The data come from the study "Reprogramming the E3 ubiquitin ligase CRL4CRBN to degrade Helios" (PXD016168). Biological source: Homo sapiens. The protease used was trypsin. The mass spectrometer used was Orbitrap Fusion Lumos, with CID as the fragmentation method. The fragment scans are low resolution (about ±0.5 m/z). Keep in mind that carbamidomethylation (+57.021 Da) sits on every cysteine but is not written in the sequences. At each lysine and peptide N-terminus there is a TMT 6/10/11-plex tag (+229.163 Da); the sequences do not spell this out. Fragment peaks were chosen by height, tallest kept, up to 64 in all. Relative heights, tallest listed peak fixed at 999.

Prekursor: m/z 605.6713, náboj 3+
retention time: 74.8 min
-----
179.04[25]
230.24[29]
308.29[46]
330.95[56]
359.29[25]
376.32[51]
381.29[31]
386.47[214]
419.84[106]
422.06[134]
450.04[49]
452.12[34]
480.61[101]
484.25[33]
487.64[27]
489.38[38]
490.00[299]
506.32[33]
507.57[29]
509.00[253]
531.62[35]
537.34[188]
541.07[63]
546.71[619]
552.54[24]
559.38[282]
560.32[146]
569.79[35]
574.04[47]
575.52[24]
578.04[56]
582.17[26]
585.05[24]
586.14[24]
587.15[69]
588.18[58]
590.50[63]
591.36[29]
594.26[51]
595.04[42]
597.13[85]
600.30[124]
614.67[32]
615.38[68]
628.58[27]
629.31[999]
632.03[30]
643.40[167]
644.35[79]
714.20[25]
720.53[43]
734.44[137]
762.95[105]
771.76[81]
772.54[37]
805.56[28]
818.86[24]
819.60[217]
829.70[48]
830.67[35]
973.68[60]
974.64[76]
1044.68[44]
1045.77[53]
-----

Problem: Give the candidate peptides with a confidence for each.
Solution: EFHQAGKPIGLC [0.99]

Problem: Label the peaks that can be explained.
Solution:
* 179.04 = y1
* 359.29 = b1
* 386.47 = b4++
* 419.84 = b7+++
* 422.06 = b5++
* 490.00 = b9+++
* 506.32 = b2
* 509.00 = b10+++
* 546.71 = b11+++
* 559.38 = y5
* 587.15 = y9++
* 615.38 = a3
* 629.31 = b7++
* 643.40 = b3
* 644.35 = b3 iso1
* 973.68 = y7
* 1044.68 = y8

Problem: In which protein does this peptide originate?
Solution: Glutamine amidotransferase-like class 1 domain-containing protein 3, mitochondrial (GATD3, P0DPI2), residues 165 to 176.